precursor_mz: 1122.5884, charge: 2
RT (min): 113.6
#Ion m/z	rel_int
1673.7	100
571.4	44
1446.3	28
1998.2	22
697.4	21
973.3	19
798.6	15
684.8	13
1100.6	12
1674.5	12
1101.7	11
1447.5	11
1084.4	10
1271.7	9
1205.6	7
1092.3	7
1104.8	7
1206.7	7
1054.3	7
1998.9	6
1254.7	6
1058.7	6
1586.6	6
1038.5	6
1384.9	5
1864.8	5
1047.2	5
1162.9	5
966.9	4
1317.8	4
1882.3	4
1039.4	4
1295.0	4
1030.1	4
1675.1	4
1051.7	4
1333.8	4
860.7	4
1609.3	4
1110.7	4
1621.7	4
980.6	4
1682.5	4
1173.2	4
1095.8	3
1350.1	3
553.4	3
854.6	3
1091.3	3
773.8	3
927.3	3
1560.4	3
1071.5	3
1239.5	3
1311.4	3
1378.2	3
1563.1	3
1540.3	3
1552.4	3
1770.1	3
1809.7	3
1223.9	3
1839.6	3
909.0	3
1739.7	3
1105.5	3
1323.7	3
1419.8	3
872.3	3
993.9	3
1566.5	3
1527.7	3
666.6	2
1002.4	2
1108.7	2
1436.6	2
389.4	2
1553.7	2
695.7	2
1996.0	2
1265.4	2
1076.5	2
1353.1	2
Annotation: 571.4 (y5) | 798.6 (y7) | 1271.7 (y11) | 1384.9 (y12) | 697.4 (b6) | 973.3 (b8) | 1333.8 (b11) | 1673.7 (b14) | 1998.9 (b17) | 553.4 (y5-H2O) | 1254.7 (y11-NH3)
Hits:
  [Carbamyl]-DVLNLVYLC[Carbamidomethyl]EALNLPEVAR: very likely
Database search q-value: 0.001
Source protein: UDP-glucose 6-dehydrogenase (UGDH, O60701)
Protein positions: 280-298
Taxon: Homo sapiens
Neutral mass: 2243.162 Da

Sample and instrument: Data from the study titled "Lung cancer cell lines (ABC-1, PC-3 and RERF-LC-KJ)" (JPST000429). The biological material was derived from Homo sapiens. Sample conditions: strain: PC-3; material: cells; health: lung adenocarcinoma. Digest: trypsin. Data were collected with CID fragmentation on LTQ Orbitrap. Fragments were measured at unit resolution, so match them within 0.5 m/z.